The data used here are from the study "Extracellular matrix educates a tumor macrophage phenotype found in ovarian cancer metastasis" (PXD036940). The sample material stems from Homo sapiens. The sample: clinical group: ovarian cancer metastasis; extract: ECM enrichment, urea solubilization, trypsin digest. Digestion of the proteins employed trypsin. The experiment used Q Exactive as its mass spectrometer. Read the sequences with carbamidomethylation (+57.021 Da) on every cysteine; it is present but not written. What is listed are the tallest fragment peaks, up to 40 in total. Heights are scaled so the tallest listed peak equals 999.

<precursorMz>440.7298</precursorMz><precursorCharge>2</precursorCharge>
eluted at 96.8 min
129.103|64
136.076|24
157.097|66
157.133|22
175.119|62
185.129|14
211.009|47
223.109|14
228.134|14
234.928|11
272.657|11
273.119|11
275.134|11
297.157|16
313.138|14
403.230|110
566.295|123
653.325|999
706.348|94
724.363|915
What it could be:
* (carb)-LASYLDR (confidence 85%)
Molecular formula: C38H61N11O13
Monoisotopic mass: 879.4450 Da
Share of listed intensity explained: 95%
Bond coverage: 5 of 6
Protein's organism: Homo sapiens
Peaks accounted for: 129.103 is a1; 136.076 is imm Y; 157.097 is b1; 175.119 is y1; 228.134 is b2; 273.119 is y2-NH3; 297.157 is b3-H2O; 403.230 is y3; 566.295 is y4; 653.325 is y5; 706.348 is b6; 724.363 is y6